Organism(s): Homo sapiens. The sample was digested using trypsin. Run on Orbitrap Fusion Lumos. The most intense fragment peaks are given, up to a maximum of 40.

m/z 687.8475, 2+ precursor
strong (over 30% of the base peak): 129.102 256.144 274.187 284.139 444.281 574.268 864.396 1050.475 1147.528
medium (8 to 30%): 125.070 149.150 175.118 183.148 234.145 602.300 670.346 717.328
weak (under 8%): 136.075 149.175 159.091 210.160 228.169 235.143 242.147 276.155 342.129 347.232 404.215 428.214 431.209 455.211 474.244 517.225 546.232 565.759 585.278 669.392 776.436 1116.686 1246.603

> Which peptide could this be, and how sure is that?
1. KVPWFDQQNGR (confidence 99%)

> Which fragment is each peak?
- y1, 175.12
- y4, 474.24
- y5, 602.30
- y6, 717.33
- y7, 864.40
- y8, 1050.48
- y9, 1147.53
- y9^2, 574.27
- y10, 1246.60
- b2, 228.17
- y5-NH3, 585.28
- y8-NH3^2, 517.23
- y9-NH3^2, 565.76
- b2-H2O, 210.16
- int PW-CO, 256.14
- int PW, 284.14
- int PWF, 431.21
- int PWFD, 546.23
- Imm-W, 159.09

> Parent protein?
Histone H1.10 (H1-10, Q92522), residues 76 to 86.